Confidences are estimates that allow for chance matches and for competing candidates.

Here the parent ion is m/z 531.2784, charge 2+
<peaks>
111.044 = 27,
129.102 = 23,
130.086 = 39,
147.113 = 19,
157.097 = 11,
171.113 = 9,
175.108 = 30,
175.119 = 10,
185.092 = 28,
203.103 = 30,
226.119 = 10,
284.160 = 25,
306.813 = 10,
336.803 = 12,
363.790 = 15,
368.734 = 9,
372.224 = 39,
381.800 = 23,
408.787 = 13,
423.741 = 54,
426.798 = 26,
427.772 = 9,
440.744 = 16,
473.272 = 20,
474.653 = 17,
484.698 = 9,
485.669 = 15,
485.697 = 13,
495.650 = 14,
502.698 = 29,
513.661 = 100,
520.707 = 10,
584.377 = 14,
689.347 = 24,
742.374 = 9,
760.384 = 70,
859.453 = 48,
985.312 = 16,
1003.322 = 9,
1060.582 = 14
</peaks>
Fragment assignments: 147.11: y1 +K | 372.22: y3 +PQ | 473.27: y4 +T | 689.35: y6 +TD | 760.38: y7 +A | 859.45: y8 +V | 203.10: b2 +TT | 129.10: y1-H2O | 130.09: y1-NH3 | 742.37: y7-H2O | 185.09: b2-H2O | 284.16: b3-H2O | 175.11: a2 | 171.11: int VA | 226.12: int PQ
Match: TTVATDTPQK (0.99)
Mods: none; Formula: C44H76N12O18; Explained intensity: 46%; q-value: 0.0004; Neutral mass: 1060.542 Da

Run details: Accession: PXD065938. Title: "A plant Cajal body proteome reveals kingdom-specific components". Origin (species): Nicotiana benthamiana. Experimental condition: material: leaf; extract: streptavidin-enriched biotinylated proteins; treatment: biotin labelling; method: Q Exactive HF, top7; pooled peak list. Proteins were subjected to digestion with trypsin. Fragment peaks have been charge-reduced to 1+ wherever their charge could be determined.